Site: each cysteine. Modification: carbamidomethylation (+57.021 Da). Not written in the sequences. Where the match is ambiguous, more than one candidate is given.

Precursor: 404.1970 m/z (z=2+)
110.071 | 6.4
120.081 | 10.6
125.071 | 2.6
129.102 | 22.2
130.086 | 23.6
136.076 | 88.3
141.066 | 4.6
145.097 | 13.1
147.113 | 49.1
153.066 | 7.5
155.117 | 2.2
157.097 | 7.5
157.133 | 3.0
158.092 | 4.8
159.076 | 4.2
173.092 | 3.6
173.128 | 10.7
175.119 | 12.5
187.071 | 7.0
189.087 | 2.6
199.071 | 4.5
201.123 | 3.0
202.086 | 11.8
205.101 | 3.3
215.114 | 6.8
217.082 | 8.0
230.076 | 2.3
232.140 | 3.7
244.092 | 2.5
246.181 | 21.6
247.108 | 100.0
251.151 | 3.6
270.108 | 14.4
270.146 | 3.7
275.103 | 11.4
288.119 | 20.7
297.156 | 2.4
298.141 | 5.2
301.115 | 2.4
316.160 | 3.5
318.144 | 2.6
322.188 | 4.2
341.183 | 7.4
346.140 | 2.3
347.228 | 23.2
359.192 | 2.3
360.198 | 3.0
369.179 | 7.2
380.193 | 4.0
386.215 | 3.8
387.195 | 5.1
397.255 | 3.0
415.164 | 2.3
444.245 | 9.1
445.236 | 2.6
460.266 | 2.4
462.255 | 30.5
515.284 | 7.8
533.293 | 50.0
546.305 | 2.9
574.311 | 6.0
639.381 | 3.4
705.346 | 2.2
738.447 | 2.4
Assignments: 147.113: y1; 246.181: y2; 347.228: y3; 462.255: y4; 533.293: y5; 275.103: b2; 346.140: b3; 129.102: y1-H2O; 130.086: y1-NH3; 444.245: y4-H2O; 515.284: y5-H2O; 247.108: a2; 318.144: a3; 159.076: int. AD-CO; 173.128: int. TV-CO; 187.071: int. AD; 189.087: int. DT-CO; 199.071: int. DT-H2O; 201.123: int. TV; 217.082: int. DT; 270.108: int. ADT-H2O; 288.119: int. ADT; 136.076: imm. Y
Top candidate: (-17.03)-QYADTVK
ID confidence: 0.98
Molecular formula: C36H54N8O13
Calculated mass: 806.3810 Da
Precursor mass error: -2.0 ppm
Bond coverage: 5 of 6
Observed mass: 806.379 Da

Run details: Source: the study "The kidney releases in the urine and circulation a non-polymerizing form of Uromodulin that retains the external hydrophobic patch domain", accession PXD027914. The sample originates from Homo sapiens. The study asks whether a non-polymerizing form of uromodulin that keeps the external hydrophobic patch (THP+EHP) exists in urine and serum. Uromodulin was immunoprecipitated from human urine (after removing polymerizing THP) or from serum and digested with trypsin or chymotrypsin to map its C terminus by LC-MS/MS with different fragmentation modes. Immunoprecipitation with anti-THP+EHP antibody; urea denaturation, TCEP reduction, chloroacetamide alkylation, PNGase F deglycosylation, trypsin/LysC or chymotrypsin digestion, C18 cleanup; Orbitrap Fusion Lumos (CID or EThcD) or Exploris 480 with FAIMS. Recorded for this sample: material: urine; method: Orbitrap Exploris 480, FAIMS 3 compensation voltages, 180 min gradient. Digestion protease: trypsin. Fragmentation was carried out by HCD.